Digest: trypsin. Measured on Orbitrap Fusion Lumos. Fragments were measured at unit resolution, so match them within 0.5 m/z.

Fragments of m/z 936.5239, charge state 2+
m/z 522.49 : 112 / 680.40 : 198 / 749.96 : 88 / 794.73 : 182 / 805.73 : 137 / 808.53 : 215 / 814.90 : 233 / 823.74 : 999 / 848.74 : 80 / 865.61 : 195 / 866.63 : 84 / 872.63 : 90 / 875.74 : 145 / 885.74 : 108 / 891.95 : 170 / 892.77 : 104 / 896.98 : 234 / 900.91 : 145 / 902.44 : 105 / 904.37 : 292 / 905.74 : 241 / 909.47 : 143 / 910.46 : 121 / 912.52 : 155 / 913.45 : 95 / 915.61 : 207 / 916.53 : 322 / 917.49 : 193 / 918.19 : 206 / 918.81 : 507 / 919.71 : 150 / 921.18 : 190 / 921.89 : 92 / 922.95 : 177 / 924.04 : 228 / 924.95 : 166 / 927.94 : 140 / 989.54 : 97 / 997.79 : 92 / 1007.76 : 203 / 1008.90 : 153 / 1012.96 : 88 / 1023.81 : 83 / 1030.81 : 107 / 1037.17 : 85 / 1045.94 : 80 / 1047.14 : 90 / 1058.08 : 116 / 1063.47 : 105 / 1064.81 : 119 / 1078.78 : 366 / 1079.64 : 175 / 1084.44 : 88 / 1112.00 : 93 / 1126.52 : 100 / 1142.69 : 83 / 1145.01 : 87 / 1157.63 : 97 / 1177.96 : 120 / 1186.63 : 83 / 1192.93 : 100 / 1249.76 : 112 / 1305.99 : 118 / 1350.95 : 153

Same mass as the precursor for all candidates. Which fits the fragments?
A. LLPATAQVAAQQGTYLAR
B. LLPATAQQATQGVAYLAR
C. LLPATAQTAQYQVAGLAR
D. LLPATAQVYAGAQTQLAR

Option: A; peptide: LLPATAQVAAQQGTYLAR. How many b and y ions match? 14 for A, 5 for B, 3 for C and 6 for D.

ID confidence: 0.99
Fragment annotation: 522.49 -> y4; 808.53 -> y7; 1007.76 -> y9; 1078.78 -> y10; 1177.96 -> y11; 1305.99 -> y12; 823.74 -> y16++; 794.73 -> b8; 865.61 -> b9; 1064.81 -> b11; 1192.93 -> b12; 1249.76 -> b13; 1350.95 -> b14; 848.74 -> b9-NH3; 918.81 -> b10-H2O; 927.94 -> parent-H2O++; 866.63 -> b9 13C; 1008.90 -> y9 13C; 1079.64 -> y10 13C